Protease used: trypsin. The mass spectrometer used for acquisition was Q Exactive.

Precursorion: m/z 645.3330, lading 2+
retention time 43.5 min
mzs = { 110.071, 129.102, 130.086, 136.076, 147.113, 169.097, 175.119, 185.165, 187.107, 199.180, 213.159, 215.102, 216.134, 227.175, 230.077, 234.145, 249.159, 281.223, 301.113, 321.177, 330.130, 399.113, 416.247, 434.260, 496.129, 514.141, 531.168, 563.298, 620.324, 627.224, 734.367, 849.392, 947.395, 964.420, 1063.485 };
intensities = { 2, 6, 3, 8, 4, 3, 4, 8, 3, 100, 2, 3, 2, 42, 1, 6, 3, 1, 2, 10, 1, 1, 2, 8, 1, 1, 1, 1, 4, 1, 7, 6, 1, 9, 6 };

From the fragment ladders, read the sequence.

The neutral mass calculated from the precursor m/z 645.3330 and charge 2+ is 1288.651 Da.

From the C-terminus, the y series, with water plus one proton (19.018) as its origin:
y1 147.113: +128.095 = K
y2 234.145: +87.032 = S
y3 321.177: +87.032 = S
y4 434.260: +113.083 = L/I
y5 563.298: +129.038 = E
y6 620.324: +57.026 = G
y7 734.367: +114.043 = N
y8 849.392: +115.025 = D
y9 964.420: +115.028 = D
y10 1063.485: +99.065 = V
Gap from the last y ion to MH+: 226.17 = tentatively L/I + L/I

What the steps support is [226.17 Da]VDDNGELSSK; they leave the rest open. L = Leu or Ile.

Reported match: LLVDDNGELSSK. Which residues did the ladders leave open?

LL accounts for the 226.17 gap (calc. 226.168).
Its calculated mass is 1288.651 Da, and the precursor gives 1288.651.

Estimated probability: 0.99
Marked peaks:
ion	m/z
y1-H2O	129.10
y1-NH3	130.09
y1	147.11
internal LV-CO	185.17
internal VD-CO	187.11
a2	199.18
internal LV	213.16
internal VD	215.10
y2-H2O	216.13
b2	227.18
internal DN	230.08
y2	234.15
internal NGE	301.11
y3	321.18
internal VDD	330.13
y4-H2O	416.25
y4	434.26
y5	563.30
y6	620.32
y7	734.37
y8	849.39
y9-NH3	947.40
y9	964.42
y10	1063.49